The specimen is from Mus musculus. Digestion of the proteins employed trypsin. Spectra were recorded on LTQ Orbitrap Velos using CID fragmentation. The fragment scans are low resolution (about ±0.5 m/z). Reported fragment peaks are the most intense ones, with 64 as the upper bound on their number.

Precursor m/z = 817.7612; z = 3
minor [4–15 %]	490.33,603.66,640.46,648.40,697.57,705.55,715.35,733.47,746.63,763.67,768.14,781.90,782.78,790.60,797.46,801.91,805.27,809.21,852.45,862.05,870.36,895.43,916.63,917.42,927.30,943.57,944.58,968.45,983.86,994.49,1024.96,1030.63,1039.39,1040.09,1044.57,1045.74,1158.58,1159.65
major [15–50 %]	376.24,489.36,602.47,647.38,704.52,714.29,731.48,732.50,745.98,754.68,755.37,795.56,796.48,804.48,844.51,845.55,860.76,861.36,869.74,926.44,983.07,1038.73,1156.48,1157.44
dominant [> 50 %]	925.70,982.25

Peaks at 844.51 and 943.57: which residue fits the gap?
Taking the difference yields 99.06, in agreement with valine (V), residue mass 99.07.

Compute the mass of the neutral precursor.
From (m/z − 1.00728) × 3 we get 2450.262 Da.

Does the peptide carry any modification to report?
The answer is yes: N-ethylmaleimide on C1 and a TMT 6/10/11-plex tag on K18.

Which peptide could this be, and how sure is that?
- C(+125.05)DVRDPDMVHNTVLELIK(+229.16) - confident

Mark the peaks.
| m/z | ion |
|---|---|
| 376.24 | y1 |
| 489.36 | y2 |
| 490.33 | y2 M+1 |
| 602.47 | y3 |
| 603.66 | y3 M+1 |
| 647.38 | b10(2+) |
| 704.52 | b11(2+) |
| 714.29 | b5 |
| 715.35 | b5 M+1 |
| 731.48 | y4 |
| 732.50 | y4 M+1 |
| 745.98 | b12-H2O(2+) |
| 754.68 | b12(2+) or y11-H2O(2+) |
| 763.67 | y11(2+) |
| 795.56 | b13-H2O(2+) |
| 804.48 | b13(2+) |
| 844.51 | y5 |
| 845.55 | y5 M+1 |
| 861.36 | b14(2+) |
| 869.74 | y13(2+) |
| 916.63 | b15-H2O(2+) |
| 925.70 | b15(2+) |
| 926.44 | b7 |
| 943.57 | y6 |
| 982.25 | b16(2+) |
| 1038.73 | b17(2+) |
| 1039.39 | b8-H2O |
| 1044.57 | y7 |
| 1045.74 | y16-H2O(2+) |
| 1156.48 | b9 |
| 1157.44 | b9 M+1 |